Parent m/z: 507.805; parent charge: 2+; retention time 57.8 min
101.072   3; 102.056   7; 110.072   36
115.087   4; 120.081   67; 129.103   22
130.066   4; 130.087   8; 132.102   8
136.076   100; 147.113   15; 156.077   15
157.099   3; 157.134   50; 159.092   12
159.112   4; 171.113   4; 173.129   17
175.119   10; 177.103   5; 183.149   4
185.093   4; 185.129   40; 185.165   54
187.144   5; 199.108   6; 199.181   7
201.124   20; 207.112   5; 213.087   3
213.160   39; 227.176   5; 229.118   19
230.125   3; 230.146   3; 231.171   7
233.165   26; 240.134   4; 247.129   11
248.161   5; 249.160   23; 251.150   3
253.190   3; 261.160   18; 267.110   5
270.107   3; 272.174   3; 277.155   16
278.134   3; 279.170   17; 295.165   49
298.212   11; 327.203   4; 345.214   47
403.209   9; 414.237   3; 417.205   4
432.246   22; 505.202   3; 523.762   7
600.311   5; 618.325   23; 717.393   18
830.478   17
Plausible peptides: {"ALLVWSPTK": "99%"}
Modified residues: none
Assigned peaks: 147.113 y1, 248.161 y2, 345.214 y3, 432.246 y4, 618.325 y5, 717.393 y6, 830.478 y7, 185.129 b2, 298.212 b3, 129.103 y1-H2O, 130.087 y1-NH3, 327.203 y3-H2O, 414.237 y4-H2O, 600.311 y5-H2O, 157.134 a2, 159.092 imm. W

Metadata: The analysed material came from Drosophila melanogaster. The digest was prepared with trypsin. Spectra were acquired by HCD fragmentation; the instrument was Q Exactive.